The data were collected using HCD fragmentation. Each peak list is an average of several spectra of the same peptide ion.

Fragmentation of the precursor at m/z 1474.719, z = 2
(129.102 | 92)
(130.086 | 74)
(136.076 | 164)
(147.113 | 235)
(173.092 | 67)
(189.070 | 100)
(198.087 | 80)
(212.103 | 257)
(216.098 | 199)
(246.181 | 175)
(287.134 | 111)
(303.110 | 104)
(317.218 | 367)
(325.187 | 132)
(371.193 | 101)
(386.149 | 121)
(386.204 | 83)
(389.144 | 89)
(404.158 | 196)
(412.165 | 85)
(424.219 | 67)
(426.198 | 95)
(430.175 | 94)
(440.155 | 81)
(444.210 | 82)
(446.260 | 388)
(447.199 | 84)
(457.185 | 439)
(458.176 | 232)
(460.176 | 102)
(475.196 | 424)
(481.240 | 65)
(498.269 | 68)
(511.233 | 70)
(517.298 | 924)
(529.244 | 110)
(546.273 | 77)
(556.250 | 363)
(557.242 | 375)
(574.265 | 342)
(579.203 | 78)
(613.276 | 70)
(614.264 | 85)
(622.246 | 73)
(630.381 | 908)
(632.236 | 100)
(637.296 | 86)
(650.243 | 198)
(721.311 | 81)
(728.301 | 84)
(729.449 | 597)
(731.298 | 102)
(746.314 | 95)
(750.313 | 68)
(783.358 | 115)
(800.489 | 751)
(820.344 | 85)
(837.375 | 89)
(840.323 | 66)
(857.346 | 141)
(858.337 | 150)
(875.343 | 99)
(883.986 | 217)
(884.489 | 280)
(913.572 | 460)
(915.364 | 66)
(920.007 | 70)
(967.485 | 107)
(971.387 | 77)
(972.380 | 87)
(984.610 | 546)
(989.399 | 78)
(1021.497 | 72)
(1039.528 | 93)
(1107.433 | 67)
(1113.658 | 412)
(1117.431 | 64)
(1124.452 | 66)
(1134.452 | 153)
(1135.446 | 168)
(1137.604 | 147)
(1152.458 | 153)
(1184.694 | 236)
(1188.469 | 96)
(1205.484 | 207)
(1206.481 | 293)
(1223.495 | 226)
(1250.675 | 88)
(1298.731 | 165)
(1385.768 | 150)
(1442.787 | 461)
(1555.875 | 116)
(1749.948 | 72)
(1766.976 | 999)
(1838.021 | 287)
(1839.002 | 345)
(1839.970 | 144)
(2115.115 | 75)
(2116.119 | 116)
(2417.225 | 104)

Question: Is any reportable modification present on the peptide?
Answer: Modified: yes (oxidation on M1).

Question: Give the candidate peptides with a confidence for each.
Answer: M[Oxidation]NTAVGDEGGYAPNLGSNAEALAVIAEAVK [very strong, 99%]

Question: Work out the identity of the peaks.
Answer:
* 1766.976 = y18
* 517.298 = y5
* 630.381 = y6
* 800.489 = y8
* 729.449 = y7
* 984.610 = y10
* 1442.787 = y15
* 913.572 = y9
* 1113.658 = y11
* 446.260 = y4
* 317.218 = y3
* 1839.002 = y19 M+1
* 1838.021 = y19
* 884.489 = y18^2 M+1
* 212.103 = int PN
* 1184.694 = y12
* 147.113 = y1
* 883.986 = y18^2
* 216.098 = int NT
* 246.181 = y2
* 1298.731 = y13
* 136.076 = imm(Y)
* 1385.768 = y14
* 325.187 = int PNL
* 2116.119 = y22 M+1
* 1555.875 = y16
* 287.134 = int NTA
* 371.193 = int AEAV
* 129.102 = y1-H2O
* 386.204 = int NTAV
* 198.087 = b2-CH4SO
* 2115.115 = y22
* 130.086 = y1-NH3
* 1749.948 = y18-NH3
* 173.092 = int TA

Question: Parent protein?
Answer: Enolase (eno, P0A6P9), residues 202 to 231.